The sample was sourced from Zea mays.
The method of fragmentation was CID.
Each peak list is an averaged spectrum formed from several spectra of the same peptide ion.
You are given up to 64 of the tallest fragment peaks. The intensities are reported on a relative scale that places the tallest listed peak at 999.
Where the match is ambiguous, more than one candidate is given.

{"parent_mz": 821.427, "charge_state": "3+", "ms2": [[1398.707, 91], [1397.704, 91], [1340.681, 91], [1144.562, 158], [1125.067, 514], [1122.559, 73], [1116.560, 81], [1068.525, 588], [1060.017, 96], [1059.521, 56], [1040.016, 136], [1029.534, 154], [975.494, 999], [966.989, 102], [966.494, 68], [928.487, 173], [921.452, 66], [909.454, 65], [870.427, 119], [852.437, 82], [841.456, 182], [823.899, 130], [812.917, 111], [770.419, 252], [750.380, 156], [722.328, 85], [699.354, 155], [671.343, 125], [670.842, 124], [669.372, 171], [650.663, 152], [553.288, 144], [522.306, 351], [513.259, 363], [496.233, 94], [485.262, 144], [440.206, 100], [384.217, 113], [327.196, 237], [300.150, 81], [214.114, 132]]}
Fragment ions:
* 522.306 = y4
* 669.372 = y5
* 770.419 = y6
* 841.456 = y7
* 928.487 = y8
* 1029.534 = y9
* 1144.562 = y10
* 1340.681 = y12
* 670.842 = y12(2+)
* 1397.704 = y13
* 699.354 = y13(2+)
* 812.917 = y15(2+)
* 870.427 = y16(2+)
* 975.494 = y18(2+)
* 1040.016 = y19(2+)
* 1068.525 = y20(2+)
* 1125.067 = y21(2+)
* 750.380 = y21(3+)
* 214.114 = b2
* 327.196 = b3
* 384.217 = b4
* 513.259 = b5
* 1122.559 = b11
* 966.494 = y18-H2O(2+)
* 966.989 = y18-NH3(2+)
* 1059.521 = y20-H2O(2+)
* 1060.017 = y20-NH3(2+)
* 1116.560 = y21-NH3(2+)
* 496.233 = b5-NH3
* 485.262 = a5
* 300.150 = int LGE
* 440.206 = int PIDN
* 553.288 = int PIDNL
* 671.343 = y12(2+) isotope
* 1398.707 = y13 isotope
Ranking:
#1 NVLGEPIDNLGPVDTSATFPIHR	secure, 99%
Protein: ATP synthase subunit beta, chloroplastic (atpB, P00827)
Protein positions: 112-134
Order taken from the database: N1-V2, P6-I7, N9-L10, P12-V13, P20-R23